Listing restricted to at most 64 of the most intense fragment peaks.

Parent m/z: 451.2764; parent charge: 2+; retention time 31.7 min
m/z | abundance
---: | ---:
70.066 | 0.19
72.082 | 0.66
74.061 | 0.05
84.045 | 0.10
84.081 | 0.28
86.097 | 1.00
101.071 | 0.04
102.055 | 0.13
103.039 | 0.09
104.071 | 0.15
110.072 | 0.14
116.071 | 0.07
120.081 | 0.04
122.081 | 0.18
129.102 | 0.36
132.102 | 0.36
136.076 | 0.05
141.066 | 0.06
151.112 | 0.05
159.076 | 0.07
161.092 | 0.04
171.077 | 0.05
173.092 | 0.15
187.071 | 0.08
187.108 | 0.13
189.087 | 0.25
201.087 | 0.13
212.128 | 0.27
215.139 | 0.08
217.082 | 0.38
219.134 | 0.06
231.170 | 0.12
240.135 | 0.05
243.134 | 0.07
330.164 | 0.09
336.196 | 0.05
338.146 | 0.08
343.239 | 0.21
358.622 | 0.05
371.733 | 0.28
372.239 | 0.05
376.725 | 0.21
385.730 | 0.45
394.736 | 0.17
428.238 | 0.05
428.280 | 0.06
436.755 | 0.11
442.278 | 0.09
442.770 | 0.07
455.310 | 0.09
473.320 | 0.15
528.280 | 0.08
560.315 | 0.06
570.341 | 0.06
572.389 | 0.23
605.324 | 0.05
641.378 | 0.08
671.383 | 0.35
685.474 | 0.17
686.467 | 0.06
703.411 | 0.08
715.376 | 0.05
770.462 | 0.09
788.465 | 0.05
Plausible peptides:
  SEIRGKVL | favoured
  SEIVGKRI | outside chance
Different peptides fit this precursor.
Measured neutral mass: 900.538 Da
Peak annotations, taking the likeliest candidate: 132.102 y1, 231.170 y2, 572.389 y5, 685.474 y6, 343.239 y6(2+), 217.082 b2, 330.164 b3, 671.383 b6, 336.196 b6(2+), 385.730 b7(2+), 376.725 b7-18(2+), 189.087 a2, 215.139 internal EI-28, 243.134 internal EI, 455.310 internal IRGK, 72.082 imm. V, 84.045 imm. E-18, 84.081 imm. K-17, 86.097 imm. L/I, 102.055 imm. E

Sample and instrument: The biological source of the sample is Homo sapiens. Sample details: strain: HMy2.C1R transfected with HLA-B*40:02; material: B lymphoblastoid cells; extract: HLA class I-bound peptides (W6/32 immunoaffinity, acid elution). No protease digestion was performed before the peptides were measured. Fragmentation: HCD; instrument: Q Exactive.